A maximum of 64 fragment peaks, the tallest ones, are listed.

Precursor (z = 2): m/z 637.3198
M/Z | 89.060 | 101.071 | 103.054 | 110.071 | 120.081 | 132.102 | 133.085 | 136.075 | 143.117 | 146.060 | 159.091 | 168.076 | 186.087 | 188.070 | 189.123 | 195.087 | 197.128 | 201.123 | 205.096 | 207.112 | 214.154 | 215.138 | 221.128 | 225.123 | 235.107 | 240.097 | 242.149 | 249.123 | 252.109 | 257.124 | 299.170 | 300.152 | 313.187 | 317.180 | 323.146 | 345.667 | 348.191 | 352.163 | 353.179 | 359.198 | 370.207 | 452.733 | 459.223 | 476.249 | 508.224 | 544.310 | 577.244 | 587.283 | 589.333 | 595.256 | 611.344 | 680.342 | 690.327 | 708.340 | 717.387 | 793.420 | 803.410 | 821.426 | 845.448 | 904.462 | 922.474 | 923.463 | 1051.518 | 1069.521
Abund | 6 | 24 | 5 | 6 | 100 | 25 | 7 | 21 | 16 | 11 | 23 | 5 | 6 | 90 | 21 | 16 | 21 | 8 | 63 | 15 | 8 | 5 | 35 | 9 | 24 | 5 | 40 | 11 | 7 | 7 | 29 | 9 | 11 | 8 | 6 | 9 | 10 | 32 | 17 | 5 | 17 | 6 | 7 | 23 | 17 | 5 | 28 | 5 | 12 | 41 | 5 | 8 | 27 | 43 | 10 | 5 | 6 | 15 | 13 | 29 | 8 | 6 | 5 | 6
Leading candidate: GHGAGGASILTFW
Match confidence: confident, 99%
Mods: none
Elemental formula: C59H84N16O16
Calculated mass: 1272.6251 Da
Error: -0.1 ppm
Intensity explained: 52%
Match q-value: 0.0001
Measured neutral mass: 1272.625 Da
Peptide ends: one end was not made by the enzyme
Peak labels:
- 110.07: Imm-H
- 120.08: Imm-F
- 159.09: Imm-W
- 186.09: internal GAG
- 195.09: b2
- 197.13: internal LT-H2O
- 201.12: internal SI
- 205.10: y1
- 215.14: internal LT
- 221.13: internal TF-CO
- 249.12: internal TF
- 252.11: b3
- 257.12: internal AGGA
- 323.15: b4
- 345.67: b9-H2O 2+
- 352.16: y2
- 452.73: b11-H2O 2+
- 508.22: b7
- 577.24: b8-H2O
- 595.26: b8
- 680.34: a9
- 690.33: b9-H2O
- 708.34: b9
- 803.41: b10-H2O
- 821.43: b10
- 904.46: b11-H2O
- 922.47: b11
- 1051.52: b12-H2O

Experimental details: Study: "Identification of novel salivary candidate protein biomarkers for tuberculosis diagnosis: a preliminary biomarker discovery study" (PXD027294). Organism(s): Homo sapiens. The sample: material: saliva. Protease: trypsin. Which instrument and fragmentation? Q Exactive and HCD.